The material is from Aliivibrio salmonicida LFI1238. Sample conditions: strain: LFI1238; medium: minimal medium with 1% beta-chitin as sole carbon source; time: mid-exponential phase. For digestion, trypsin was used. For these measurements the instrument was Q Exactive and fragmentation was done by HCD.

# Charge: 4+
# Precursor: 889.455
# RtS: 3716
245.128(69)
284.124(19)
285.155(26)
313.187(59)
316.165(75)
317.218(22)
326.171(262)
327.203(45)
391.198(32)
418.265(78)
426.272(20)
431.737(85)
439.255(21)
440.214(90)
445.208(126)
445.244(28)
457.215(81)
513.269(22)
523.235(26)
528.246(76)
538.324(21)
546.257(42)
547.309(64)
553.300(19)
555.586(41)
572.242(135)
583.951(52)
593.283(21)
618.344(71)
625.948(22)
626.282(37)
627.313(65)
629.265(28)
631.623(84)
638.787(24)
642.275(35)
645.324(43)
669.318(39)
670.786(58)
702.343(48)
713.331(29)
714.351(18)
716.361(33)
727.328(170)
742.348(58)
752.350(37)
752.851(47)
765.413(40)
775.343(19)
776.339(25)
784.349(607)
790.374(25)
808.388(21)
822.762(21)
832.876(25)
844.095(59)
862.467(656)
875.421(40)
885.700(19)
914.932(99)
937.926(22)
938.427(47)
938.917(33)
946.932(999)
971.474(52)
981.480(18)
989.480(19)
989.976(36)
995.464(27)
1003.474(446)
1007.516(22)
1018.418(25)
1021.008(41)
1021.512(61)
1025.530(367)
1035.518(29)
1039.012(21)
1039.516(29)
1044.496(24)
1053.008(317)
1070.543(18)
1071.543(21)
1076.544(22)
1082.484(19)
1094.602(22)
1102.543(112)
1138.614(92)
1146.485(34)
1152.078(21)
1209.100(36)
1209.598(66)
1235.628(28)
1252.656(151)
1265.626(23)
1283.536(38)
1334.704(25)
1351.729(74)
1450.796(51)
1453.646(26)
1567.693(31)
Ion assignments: y(3) at 317.218, y(4) at 418.265, y(5) at 547.309, y(6) at 618.344, y(7) at 765.413, y(8) at 862.467, y(8)²⁺ at 431.737, y(9) at 1025.530, y(9)²⁺ at 513.269, y(10) at 1138.614, y(11) at 1252.656, y(12) at 1351.729, y(13) at 1450.796, b(4) at 457.215, b(5) at 572.242, b(6) at 629.265, b(7) at 742.348, b(9) at 1018.418, b(10) at 1146.485, b(11) at 1283.536, b(11)²⁺ at 642.275, b(12)²⁺ at 670.786, b(13) at 1453.646, b(13)²⁺ at 727.328, b(14) at 1567.693, b(14)²⁺ at 784.349, b(14)³⁺ at 523.235, b(15)²⁺ at 832.876, b(15)³⁺ at 555.586, b(16)³⁺ at 593.283, b(17)²⁺ at 946.932, b(17)³⁺ at 631.623, b(18)²⁺ at 1003.474, b(18)³⁺ at 669.318, b(19)²⁺ at 1053.008, b(19)³⁺ at 702.343, b(20)²⁺ at 1102.543, b(21)²⁺ at 1152.078, b(22)²⁺ at 1209.100, b(23)³⁺ at 844.095, y(9)-H2O at 1007.516, y(11)-NH3 at 1235.628, y(12)-NH3 at 1334.704, b(10)-CH4SO at 1082.484, b(14)-H2O²⁺ at 775.343, b(17)-H2O²⁺ at 937.926, b(17)-NH3²⁺ at 938.427, b(19)-NH3²⁺ at 1044.496, a(7) at 714.351, internal-PF at 245.128, internal-GIN at 285.155, internal-VVN at 313.187, internal-PFA at 316.165, internal-PID at 326.171, internal-VNL at 327.203, internal-NLY at 391.198, internal-VVNL at 426.272, internal-PIDI at 439.255, internal-NPID at 440.214, internal-PFAE at 445.208, internal-PIDIV at 538.324, internal-PFAET at 546.257, internal-PFAETV at 645.324, b(22)²⁺+i at 1209.598
Plausible peptides:
  RGQDDGIM(+15.99)EQHGINPIDIVVVNLYPFAETVAK (99%)
Modified residues: oxidation on M8 | Calculated monoisotopic mass: 3553.7875 Da | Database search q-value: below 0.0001 | Observed mass: 3553.791 Da